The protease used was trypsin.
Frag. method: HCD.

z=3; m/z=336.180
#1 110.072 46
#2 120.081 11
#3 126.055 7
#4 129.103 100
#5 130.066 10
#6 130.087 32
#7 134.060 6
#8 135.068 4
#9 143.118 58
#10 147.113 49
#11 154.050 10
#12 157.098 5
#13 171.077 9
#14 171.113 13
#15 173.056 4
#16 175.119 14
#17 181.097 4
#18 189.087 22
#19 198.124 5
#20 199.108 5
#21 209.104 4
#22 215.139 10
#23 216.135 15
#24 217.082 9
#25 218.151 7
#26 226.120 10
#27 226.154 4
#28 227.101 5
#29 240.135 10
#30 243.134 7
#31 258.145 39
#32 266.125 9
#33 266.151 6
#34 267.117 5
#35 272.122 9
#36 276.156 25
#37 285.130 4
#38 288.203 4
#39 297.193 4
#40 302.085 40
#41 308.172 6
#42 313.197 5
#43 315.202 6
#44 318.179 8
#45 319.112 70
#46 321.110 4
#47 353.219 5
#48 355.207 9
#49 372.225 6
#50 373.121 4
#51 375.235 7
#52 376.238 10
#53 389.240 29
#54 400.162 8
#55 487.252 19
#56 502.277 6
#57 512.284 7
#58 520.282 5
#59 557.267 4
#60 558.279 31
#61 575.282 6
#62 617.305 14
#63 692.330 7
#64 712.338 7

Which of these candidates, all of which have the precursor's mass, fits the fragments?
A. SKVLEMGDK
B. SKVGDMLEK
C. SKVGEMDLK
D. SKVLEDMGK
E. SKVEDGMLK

Answer: B

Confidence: 99%
Peak labels: y1-18 = 129.103; y1-17 = 130.087; y1 = 147.113; b2-18 = 198.124; b2-17 = 199.108; b2 = 216.135; y2-18 = 258.145; internal-VGD = 272.122; y2 = 276.156; b3-18 = 297.193; b3 = 315.202; b4 = 372.225; y3 = 389.240; b5 = 487.252; y4 = 520.282; y6 = 692.330